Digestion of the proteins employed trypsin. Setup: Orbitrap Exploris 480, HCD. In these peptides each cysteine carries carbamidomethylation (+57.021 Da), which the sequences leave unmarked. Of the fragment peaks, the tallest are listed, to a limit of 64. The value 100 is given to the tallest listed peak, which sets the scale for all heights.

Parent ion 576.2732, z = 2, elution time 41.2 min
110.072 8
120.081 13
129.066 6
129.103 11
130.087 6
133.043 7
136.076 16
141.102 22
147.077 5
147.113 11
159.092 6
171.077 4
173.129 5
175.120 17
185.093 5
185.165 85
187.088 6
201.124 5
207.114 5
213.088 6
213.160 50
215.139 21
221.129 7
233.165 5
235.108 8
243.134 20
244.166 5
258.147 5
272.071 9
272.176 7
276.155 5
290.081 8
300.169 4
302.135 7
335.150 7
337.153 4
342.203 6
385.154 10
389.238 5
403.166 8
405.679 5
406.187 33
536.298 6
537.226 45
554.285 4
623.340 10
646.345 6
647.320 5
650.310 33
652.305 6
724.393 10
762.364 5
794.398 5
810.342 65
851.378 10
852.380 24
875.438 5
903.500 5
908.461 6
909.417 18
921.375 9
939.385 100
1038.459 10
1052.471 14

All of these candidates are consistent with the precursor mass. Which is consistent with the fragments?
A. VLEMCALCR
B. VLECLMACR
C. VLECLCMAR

B; VLECLMACR. The b and y ions that match come to 8 for A, 11 for B and 9 for C.

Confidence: almost certain, 99%
Annotation: 133.043 is C(cam) immonium, 175.120 is y(1), 185.165 is a(2), 213.160 is b(2), 215.139 is int LE-CO, 243.134 is int LE, 272.071 is int EC-H2O, 290.081 is int EC, 335.150 is y(2), 342.203 is b(3), 385.154 is int LEC-H2O, 403.166 is int LEC, 405.679 is y(6)²⁺, 406.187 is y(3), 537.226 is y(4), 650.310 is y(5), 810.342 is y(6), 921.375 is y(7)-H2O, 939.385 is y(7), 1052.471 is y(8)